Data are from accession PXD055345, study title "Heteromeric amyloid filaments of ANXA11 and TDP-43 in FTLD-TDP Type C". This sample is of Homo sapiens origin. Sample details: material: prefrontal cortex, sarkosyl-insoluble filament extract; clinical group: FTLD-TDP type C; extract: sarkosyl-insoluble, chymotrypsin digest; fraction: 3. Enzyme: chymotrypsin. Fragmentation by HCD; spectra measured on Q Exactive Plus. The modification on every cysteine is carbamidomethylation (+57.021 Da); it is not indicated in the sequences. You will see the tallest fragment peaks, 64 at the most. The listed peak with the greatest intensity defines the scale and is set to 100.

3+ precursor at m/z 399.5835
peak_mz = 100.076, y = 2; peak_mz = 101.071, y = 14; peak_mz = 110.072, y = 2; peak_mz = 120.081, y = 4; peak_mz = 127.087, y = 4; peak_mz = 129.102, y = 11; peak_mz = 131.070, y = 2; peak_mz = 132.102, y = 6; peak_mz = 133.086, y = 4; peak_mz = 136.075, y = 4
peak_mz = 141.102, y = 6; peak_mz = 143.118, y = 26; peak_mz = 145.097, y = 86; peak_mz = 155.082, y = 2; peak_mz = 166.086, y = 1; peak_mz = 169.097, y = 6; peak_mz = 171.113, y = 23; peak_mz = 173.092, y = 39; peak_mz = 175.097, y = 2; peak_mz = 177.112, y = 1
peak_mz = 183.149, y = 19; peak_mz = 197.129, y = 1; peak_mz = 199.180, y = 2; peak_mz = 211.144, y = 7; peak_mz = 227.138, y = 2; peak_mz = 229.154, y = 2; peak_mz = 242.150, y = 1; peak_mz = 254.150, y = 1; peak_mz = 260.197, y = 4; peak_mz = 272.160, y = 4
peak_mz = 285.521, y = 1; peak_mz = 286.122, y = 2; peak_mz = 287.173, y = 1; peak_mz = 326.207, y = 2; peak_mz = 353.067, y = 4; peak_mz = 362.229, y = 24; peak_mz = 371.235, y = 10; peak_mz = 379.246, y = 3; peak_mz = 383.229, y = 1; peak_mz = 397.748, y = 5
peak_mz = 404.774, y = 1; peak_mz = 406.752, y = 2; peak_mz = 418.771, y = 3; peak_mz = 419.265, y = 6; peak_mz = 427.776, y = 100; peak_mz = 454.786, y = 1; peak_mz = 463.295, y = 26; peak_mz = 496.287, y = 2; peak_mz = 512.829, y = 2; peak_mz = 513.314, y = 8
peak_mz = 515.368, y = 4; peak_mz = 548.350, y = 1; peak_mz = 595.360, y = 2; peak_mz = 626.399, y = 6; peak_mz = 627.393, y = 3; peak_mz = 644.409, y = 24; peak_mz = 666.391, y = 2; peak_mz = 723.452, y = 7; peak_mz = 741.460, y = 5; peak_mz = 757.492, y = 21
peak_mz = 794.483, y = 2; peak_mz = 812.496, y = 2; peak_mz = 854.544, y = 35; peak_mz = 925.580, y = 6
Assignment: TAVAPIERVKL
Confidence: 0.99
Other possibilities: none close
PTMs: none
Molecular formula: C54H97N15O15
Precursor mass error: -0.2 ppm
Explained intensity: 79%
Cleavages seen: 9 of 10
Measured neutral mass: 1195.729 Da
Matched peaks:
132.102,y1+
141.102,internal AP-CO
143.118,internal AV-CO
145.097,a2+
155.082,b2-H2O+
169.097,internal AP
171.113,internal AV
173.092,b2+
183.149,internal PI-CO
211.144,internal PI
242.150,internal AVA
254.150,b3-H2O+
260.197,y2+
272.160,b3+
379.246,y6++
418.771,y7-H2O++
419.265,y7-NH3++
427.776,y7++
454.786,y8-NH3++
463.295,y8++
496.287,internal PIER
512.829,y9++
513.314,internal ERVK
515.368,y4+
548.350,y10++
595.360,internal PIERV
626.399,y5-H2O+
644.409,y5+
723.452,internal PIERVK
757.492,y6+
854.544,y7+
925.580,y8+